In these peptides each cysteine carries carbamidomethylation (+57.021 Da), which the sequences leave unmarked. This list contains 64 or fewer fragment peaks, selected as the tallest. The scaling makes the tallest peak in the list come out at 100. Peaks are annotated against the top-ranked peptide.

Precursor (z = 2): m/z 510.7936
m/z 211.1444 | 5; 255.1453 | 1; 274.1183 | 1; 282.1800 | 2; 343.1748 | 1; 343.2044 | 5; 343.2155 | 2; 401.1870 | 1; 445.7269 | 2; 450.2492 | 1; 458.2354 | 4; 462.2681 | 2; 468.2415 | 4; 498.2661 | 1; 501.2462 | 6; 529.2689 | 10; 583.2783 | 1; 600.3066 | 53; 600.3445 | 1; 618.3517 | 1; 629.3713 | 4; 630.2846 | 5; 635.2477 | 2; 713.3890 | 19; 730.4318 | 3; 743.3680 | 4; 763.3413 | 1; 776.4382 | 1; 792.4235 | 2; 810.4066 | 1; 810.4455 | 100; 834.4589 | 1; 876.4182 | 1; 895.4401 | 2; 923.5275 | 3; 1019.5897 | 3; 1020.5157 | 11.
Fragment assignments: 343.2044 (y(3)), 458.2354 (y(4)), 529.2689 (y(5)), 600.3066 (y(6)), 713.3890 (y(7)), 810.4455 (y(8)), 923.5275 (y(9)), 462.2681 (y(9)²⁺), 211.1444 (b(2)), 255.1453 (y(2)-NH3), 583.2783 (y(6)-NH3), 792.4235 (y(8)-H2O), 282.1800 (internal-PIA), 468.2415 (internal-PIAAD)
Proposed peptide: PLPIAADAPR
Reliability: 0.99
Modifications: none; Chemical formula: C46H77N13O13; Calculated mass: 1019.5764 Da; Matched intensity: 78%; Bond coverage: 7 of 9; Taxon: Akkermansia muciniphila; Peptide ends: one end was not made by the enzyme; Residues the ladder does not order: A8-R10

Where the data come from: Origin (species): Akkermansia muciniphila ATCC BAA-835. Recorded for this sample: strain: ATCC BAA-835; treatment: monoculture; medium: BHI base medium; material: cell pellet; time: 24 h. The protease here was trypsin. Spectrometer: timsTOF Pro.